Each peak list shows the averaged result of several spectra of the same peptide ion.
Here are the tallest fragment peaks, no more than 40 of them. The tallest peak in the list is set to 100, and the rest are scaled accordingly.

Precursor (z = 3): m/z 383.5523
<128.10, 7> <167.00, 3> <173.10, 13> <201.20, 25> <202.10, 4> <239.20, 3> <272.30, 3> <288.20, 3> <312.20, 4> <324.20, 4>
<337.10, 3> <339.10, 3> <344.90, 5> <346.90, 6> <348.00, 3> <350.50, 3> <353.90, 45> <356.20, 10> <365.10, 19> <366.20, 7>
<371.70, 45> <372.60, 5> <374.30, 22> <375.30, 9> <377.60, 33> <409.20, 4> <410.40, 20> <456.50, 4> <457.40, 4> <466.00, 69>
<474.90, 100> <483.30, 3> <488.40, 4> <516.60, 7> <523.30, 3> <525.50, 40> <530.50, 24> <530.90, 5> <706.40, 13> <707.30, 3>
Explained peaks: y2 272.30 | y3 409.20 | y6 706.40 | y6++ 353.90 | y7++ 410.40 | y8++ 474.90 | y9++ 525.50 | b2 201.20 | y8-H2O++ 466.00 | a2 173.10 | p-H2O+++ 377.60 | y6 13C 707.30
Candidate: VTEIPTVHPR (confident, 99%)
Calculated mass: 1147.6350 Da; Protein match: Pre-mRNA-splicing factor brr2 (brr2, Q9UT24); Taxon: Schizosaccharomyces pombe; Stretches of unproven order: P5-V7, P9-R10

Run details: Species of origin: Schizosaccharomyces pombe. Which fragmentation method? CID. Fragments were measured at unit resolution, so match them within 0.5 m/z.